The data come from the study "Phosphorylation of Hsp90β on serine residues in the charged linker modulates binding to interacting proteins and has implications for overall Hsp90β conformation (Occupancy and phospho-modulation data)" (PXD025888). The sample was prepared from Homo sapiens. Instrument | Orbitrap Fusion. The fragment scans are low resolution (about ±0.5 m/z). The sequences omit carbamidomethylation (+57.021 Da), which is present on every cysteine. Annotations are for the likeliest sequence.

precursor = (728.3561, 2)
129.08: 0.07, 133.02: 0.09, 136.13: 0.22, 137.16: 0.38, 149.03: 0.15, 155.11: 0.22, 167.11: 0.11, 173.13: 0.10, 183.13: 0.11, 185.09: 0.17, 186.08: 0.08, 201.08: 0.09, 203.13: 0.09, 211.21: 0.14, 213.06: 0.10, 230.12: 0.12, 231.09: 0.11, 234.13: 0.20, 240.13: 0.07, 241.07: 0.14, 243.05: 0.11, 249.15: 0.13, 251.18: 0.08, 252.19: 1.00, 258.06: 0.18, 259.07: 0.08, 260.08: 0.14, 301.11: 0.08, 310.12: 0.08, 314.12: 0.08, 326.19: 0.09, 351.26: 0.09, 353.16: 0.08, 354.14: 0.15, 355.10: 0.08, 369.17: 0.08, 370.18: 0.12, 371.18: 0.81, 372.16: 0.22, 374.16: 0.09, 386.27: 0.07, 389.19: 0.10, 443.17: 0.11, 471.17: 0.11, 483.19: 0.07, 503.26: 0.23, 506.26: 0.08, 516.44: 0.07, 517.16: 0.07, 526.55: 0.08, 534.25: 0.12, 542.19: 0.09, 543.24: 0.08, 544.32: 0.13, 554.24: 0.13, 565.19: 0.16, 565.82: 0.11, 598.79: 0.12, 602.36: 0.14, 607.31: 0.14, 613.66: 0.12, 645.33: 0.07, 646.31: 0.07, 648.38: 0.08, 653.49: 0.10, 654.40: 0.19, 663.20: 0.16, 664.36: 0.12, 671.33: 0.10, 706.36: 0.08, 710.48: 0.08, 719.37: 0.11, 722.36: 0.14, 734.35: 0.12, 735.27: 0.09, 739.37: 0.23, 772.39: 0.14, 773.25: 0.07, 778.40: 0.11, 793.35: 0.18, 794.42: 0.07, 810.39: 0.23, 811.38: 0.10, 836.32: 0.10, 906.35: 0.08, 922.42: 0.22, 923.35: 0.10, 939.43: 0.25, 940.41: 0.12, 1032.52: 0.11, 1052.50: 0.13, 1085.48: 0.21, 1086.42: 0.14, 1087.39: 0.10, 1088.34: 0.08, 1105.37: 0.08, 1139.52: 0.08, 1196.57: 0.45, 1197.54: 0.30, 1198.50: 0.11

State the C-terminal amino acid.
Residue: arginine (R).

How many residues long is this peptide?
Number of residues: 13.

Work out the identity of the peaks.
y(1)-H2O at 167.11, y(1) at 185.09, b(2)-NH3 at 243.05, b(2) at 260.08, y(2)-H2O at 314.12, y(6)++ at 370.18, y(3)-H2O at 371.18, y(3) at 389.19, y(4) at 503.26, b(5) at 517.16, y(11)++ at 598.79, y(5) at 602.36, b(6) at 646.31, prec-H2O++ at 719.37, y(6)-NH3 at 722.36, y(6) at 739.37, y(7)-NH3 at 793.35, y(7)-NH3 isotope at 794.42, y(7) at 810.39, y(7) isotope at 811.38, b(8)-H2O at 836.32, y(8)-NH3 at 922.42, y(8)-NH3 isotope at 923.35, y(8) at 939.43, y(8) isotope at 940.41, y(9) at 1052.50, y(10) at 1139.52, y(11) at 1196.57, y(11) isotope at 1197.54

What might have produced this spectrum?
MQGSLEAHVNGFR(+10.01)
Posterior probability: 0.99
Other candidates: none

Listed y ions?
y1, y3, y4, y5, y6, y7, y8, y9, y10 and y11.